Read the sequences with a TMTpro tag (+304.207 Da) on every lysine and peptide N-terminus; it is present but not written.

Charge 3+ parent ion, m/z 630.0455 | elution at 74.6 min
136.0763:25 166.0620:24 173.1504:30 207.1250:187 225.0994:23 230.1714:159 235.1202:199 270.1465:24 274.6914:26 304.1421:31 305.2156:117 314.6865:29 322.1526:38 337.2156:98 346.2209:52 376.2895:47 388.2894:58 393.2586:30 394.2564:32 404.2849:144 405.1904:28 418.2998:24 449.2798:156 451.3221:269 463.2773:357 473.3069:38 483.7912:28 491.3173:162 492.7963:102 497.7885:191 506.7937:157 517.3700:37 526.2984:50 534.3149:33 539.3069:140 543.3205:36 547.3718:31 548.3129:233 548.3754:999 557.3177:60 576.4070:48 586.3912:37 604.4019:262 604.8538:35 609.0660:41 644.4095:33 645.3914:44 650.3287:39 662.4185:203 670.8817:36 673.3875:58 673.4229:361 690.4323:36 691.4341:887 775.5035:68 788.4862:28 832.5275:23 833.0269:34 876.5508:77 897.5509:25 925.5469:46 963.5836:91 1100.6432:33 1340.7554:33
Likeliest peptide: VSLSPHSTLNPK
Certainty: high
Chemical formula: C72[13C]14H144N18[15N]4O24
Calculated mass: 1887.1075 Da
Matched intensity: 80%
Cleavages seen: 11 of 11
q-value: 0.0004
Source protein: NAC-alpha domain-containing protein 1 (Nacad, Q5SWP3)
Protein positions: 1213-1224
Taxon: Mus musculus
Observed mass: 1887.115 Da
Stretches of unproven order: none
Fragment assignments: [(451.3221, "y1+"), (548.3754, "y2+"), (274.6914, "y2++"), (662.4185, "y3+"), (775.5035, "y4+"), (876.5508, "y5+"), (963.5836, "y6+"), (1100.6432, "y7+"), (404.2849, "b1+"), (491.3173, "b2+"), (604.4019, "b3+"), (691.4341, "b4+"), (788.4862, "b5+"), (925.5469, "b6+"), (463.2773, "b6++"), (506.7937, "b7++"), (557.3177, "b8++"), (1340.7554, "b10+"), (670.8817, "b10++"), (644.4095, "y3-H2O+"), (645.3914, "y3-NH3+"), (473.3069, "b2-H2O+"), (586.3912, "b3-H2O+"), (673.4229, "b4-H2O+"), (497.7885, "b7-H2O++"), (548.3129, "b8-H2O++"), (604.8538, "b9-H2O++"), (376.2895, "a1+"), (576.4070, "a3+"), (897.5509, "a6+"), (207.1250, "int PH-CO"), (225.0994, "int HS"), (235.1202, "int PH"), (304.1421, "int SPH-H2O"), (322.1526, "int SPH"), (650.3287, "int PHSTLN"), (305.2156, "intact tag")]

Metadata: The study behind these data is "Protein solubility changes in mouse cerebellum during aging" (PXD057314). The sample was prepared from Mus musculus. Experimental condition: run type: fraction series; material: cerebellum; fraction: 20. The peptides come from proteins digested with trypsin. MS2 spectra: HCD, acquired on Orbitrap Exploris 480.